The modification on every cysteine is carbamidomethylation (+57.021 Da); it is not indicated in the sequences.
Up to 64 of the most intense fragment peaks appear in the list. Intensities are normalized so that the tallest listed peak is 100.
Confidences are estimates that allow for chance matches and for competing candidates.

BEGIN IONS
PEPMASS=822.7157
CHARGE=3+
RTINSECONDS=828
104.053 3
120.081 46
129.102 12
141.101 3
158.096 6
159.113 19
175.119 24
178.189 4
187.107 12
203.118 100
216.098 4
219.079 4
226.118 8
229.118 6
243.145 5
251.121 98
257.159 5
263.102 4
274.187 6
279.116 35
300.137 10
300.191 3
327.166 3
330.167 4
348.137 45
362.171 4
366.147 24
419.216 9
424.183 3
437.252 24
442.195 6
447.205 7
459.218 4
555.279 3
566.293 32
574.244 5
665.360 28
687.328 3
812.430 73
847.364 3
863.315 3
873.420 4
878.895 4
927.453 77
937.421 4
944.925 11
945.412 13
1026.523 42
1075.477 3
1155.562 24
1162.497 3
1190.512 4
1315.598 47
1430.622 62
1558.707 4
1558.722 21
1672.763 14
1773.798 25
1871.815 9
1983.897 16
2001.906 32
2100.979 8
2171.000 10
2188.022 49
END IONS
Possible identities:
* FMSVLDTNKDCEVDFVEYVR | 99%
Precursor mass error: +0.4 ppm
Matched intensity: 82%
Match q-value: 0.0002
Peak annotations:
104.053 Imm-M
120.081 Imm-F
159.113 internal-SV-28
175.119 y1
187.107 internal-SV
216.098 internal-TN
219.079 internal-MS
229.118 internal-LD
243.145 internal-NK
251.121 a2
257.159 y2-17
263.102 internal-DF
274.187 y2
279.116 b2
300.191 internal-SVL
330.167 internal-LDT
348.137 b3-18
362.171 internal-VDF
366.147 b3
437.252 y3
447.205 b4-18
459.218 internal-DTNK
566.293 y4
665.360 y5
812.430 y6
878.895 y14-17^2
927.453 y7
944.925 y15^2
1026.523 y8
1155.562 y9
1315.598 y10
1430.622 y11
1558.722 y12
1672.763 y13
1773.798 y14
1871.815 y15-17
1983.897 y16-18
2001.906 y16
2100.979 y17
2171.000 y18-17
2188.022 y18

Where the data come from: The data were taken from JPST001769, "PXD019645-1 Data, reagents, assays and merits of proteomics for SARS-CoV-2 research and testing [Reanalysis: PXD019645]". Proteolysis: trypsin. Mass spectrometer: Orbitrap Fusion Lumos.